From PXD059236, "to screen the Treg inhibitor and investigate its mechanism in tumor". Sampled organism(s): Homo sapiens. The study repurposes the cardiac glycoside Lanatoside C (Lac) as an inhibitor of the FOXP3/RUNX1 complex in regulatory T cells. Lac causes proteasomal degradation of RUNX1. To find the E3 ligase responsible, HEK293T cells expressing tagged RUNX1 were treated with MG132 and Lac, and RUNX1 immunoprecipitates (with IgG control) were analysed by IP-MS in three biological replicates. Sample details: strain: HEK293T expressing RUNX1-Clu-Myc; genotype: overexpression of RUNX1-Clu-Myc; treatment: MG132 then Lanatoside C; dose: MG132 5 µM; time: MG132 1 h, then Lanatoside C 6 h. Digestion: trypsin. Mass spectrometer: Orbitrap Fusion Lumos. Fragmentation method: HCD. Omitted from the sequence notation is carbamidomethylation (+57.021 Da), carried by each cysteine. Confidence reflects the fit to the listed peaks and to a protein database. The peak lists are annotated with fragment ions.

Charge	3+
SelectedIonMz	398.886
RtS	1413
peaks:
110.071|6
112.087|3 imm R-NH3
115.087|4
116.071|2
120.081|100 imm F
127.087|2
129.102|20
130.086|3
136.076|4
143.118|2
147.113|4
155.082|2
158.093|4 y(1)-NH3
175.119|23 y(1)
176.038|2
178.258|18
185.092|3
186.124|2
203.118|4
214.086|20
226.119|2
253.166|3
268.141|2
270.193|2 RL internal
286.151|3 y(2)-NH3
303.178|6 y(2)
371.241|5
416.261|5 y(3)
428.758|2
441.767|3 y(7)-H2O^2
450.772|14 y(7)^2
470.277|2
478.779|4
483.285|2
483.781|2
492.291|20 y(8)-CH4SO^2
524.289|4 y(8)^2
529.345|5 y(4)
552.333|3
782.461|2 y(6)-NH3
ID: FM[Oxidation]TNRLLQR
Posterior probability: 99%
PTMs: oxidation on M2
Formula: C51H87N17O14S
Monoisotopic mass: 1193.6339 Da
Bonds covered: 6 of 8
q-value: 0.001
Protein: Small ribosomal subunit protein eS24 (RPS24, P62847)
Position in protein: 12-20
Protein's organism: Homo sapiens
Measured neutral mass: 1193.636 Da